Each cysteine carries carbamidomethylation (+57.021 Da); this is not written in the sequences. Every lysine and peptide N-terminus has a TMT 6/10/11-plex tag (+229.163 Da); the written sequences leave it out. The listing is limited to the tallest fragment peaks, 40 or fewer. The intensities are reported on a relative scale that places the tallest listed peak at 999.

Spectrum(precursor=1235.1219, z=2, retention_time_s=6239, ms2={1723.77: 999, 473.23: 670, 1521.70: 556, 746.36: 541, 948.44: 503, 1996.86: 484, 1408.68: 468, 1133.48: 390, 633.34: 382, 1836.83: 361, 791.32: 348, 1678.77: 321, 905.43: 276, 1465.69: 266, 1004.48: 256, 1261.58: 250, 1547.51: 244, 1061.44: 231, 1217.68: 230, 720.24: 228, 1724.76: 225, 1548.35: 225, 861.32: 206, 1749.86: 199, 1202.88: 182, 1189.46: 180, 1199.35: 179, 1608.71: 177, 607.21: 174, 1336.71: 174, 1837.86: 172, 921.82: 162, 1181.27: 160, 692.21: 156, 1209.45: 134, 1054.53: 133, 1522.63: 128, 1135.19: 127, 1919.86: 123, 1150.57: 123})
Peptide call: CCGLAGGVEQFISDICPK [99%]
Formula: C100[13C]8H175N25[15N]2O32S3
Calculated monoisotopic mass: 2468.2268 Da
Error: +1.0 ppm
Intensity explained: 82%
Source protein: CD9 antigen (CD9, P21926)
Observed mass: 2468.229 Da
Order taken from the database: C1-C2, P17-K18
Peak annotations: [(473.23, "y2"), (633.34, "y3"), (746.36, "y4"), (861.32, "y5"), (948.44, "y6"), (1061.44, "y7"), (1336.71, "y9"), (1465.69, "y10"), (1678.77, "y13"), (1749.86, "y14"), (1919.86, "y16"), (607.21, "b3"), (720.24, "b4"), (791.32, "b5"), (905.43, "b7"), (1004.48, "b8"), (1133.48, "b9"), (1261.58, "b10"), (1408.68, "b11"), (1521.70, "b12"), (1608.71, "b13"), (1723.77, "b14"), (1836.83, "b15"), (1996.86, "b16"), (692.21, "a4"), (1522.63, "b12 iso1"), (1724.76, "b14 iso1"), (1837.86, "b15 iso1")]

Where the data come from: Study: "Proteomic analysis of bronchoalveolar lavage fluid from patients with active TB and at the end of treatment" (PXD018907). Organism of origin: Homo sapiens. The sample: material: bronchoalveolar lavage fluid supernatant; mixed groups: active TB pretreatment and end of treatment in one TMT set; extract: albumin and IgG depleted, C18 StageTip fractionated peptides; fraction: fraction 6. Proteolytic enzyme: trypsin. Acquisition: CID on Orbitrap Fusion Lumos. Low-resolution MS/MS; allow 0.5 m/z on fragment masses.